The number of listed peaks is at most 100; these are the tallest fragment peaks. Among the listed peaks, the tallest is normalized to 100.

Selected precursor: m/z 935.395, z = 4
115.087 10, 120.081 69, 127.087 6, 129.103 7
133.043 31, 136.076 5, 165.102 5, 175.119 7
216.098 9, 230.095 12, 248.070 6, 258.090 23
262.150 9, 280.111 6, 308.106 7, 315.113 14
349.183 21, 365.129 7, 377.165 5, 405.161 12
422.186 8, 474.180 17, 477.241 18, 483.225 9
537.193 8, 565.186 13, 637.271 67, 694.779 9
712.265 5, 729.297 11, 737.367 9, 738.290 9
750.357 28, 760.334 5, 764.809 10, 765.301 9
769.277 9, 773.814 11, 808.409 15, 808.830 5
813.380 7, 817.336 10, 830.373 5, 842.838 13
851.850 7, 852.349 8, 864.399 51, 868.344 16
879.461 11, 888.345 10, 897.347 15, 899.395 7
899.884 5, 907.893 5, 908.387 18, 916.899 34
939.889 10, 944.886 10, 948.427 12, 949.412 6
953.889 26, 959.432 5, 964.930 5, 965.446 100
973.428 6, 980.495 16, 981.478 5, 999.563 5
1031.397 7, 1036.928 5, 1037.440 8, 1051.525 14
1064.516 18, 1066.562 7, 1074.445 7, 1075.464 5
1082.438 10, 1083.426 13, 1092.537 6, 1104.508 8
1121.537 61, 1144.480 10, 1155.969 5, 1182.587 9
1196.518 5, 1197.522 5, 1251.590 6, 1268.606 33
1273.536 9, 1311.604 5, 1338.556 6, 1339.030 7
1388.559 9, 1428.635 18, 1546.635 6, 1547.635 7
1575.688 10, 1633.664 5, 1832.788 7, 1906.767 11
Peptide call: GPC(cam)PDGHFYLEDSASC(cam)LPC(cam)FC(cam)FGVTNLC(cam)QSSR (99%)
Elemental formula: C158H232N44O52S5 | Cleavages seen: 24 of 31 | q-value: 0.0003 | Protein: Heparan sulfate proteoglycan 2 (Hspg2, F1LTJ5) | Location: 519-550 | Organism: Rattus norvegicus | Order not shown by the fragments: G1-C3, P4-F8, P18-C19
Fragment annotation: 175.12 -> y1 | 262.15 -> y2 | 349.18 -> y3 | 477.24 -> y4 | 637.27 -> y5 | 750.36 -> y6 | 864.40 -> y7 | 965.45 -> y8 | 483.23 -> y8^2 | 1064.52 -> y9 | 1121.54 -> y10 | 1268.61 -> y11 | 1428.64 -> y12 | 1575.69 -> y13 | 1832.79 -> y15 | 916.90 -> y15^2 | 973.43 -> y16^2 | 315.11 -> b3 | 868.34 -> b8 | 1031.40 -> b9 | 1144.48 -> b10 | 1273.54 -> b11 | 1388.56 -> b12 | 694.78 -> b12^2 | 738.29 -> b13^2 | 1546.64 -> b14 | 773.81 -> b14^2 | 1633.66 -> b15 | 817.34 -> b15^2 | 897.35 -> b16^2 | 1906.77 -> b17 | 953.89 -> b17^2 | 1082.44 -> b19^2 | 1155.97 -> b20^2 | 948.43 -> y8-NH3 | 1104.51 -> y10-NH3 | 1251.59 -> y11-NH3 | 907.89 -> y15-H2O^2 | 908.39 -> y15-NH3^2 | 964.93 -> y16-NH3^2 | 729.30 -> b13-H2O^2 | 764.81 -> b14-H2O^2 | 888.35 -> b16-H2O^2 | 944.89 -> b17-H2O^2 | 127.09 -> a2 | 216.10 -> int(TN) | 230.10 -> int(PC(cam)-CO) | 248.07 -> int(SC(cam)) | 258.09 -> int(PC(cam)) | 280.11 -> int(C(cam)F-CO) | 308.11 -> int(C(cam)F) | 365.13 -> int(C(cam)FG) | 405.16 -> int(PC(cam)F) | 565.19 -> int(PC(cam)FC(cam)) | 769.28 -> int(PC(cam)FC(cam)FG) | 120.08 -> Imm-F | 133.04 -> Imm-C(cam) | 136.08 -> Imm-Y | 1547.64 -> b14 iso1

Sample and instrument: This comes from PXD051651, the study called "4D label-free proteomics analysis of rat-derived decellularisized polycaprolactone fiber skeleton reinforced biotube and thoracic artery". Sample organism: Rattus norvegicus. Sample conditions: material: decellularized polycaprolactone fiber reinforced biotube. Protease used: trypsin. How were the spectra acquired? On Orbitrap Fusion, using HCD.